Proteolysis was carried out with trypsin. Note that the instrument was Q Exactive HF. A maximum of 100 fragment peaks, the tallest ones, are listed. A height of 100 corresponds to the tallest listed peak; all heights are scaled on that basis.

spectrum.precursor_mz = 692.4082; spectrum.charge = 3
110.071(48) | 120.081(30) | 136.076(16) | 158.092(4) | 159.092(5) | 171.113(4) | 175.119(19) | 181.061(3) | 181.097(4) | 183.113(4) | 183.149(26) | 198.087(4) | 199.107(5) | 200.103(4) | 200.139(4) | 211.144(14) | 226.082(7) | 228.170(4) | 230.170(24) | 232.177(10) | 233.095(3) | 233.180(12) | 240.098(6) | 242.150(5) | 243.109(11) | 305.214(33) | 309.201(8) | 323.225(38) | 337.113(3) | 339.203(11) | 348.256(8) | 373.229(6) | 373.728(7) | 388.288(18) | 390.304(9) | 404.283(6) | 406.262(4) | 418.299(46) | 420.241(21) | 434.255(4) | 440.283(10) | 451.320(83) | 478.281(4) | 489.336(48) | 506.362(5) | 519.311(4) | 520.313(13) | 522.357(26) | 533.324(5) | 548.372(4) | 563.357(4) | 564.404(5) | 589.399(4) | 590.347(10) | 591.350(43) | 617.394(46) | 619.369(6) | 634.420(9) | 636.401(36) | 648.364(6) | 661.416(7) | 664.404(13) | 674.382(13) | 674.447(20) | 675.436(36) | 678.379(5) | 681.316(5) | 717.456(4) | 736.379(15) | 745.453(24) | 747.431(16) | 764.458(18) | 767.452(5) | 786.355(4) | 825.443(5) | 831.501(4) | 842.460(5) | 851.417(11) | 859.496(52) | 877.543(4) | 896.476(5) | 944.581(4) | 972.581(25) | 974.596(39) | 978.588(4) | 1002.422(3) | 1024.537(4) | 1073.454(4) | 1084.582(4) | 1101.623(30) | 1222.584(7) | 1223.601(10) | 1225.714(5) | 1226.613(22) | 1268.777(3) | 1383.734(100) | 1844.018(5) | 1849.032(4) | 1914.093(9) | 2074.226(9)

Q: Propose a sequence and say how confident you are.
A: [TMTpro]-LAQQNLEPLQNAK[TMTpro] (prob. 0.99)

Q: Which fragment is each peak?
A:
451.320	y(1)
522.357	y(2)
636.401	y(3)
764.458	y(4)
877.543	y(5)
974.596	y(6)
418.299	b(1)
489.336	b(2)
617.394	b(3)
745.453	b(4)
859.496	b(5)
972.581	b(6)
1101.623	b(7)
619.369	y(3)-NH3
747.431	y(4)-NH3
390.304	a(1)
589.399	a(3)
717.456	a(4)
831.501	a(5)
944.581	a(6)
339.203	int. PLQ
305.214	tag ion

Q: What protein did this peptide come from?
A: T-cell activation inhibitor, mitochondrial (Tcaim, P0DKR2), residues 263 to 275.

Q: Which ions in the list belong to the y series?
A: y1, y2, y3, y4, y5 and y6.

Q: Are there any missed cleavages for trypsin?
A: There are none.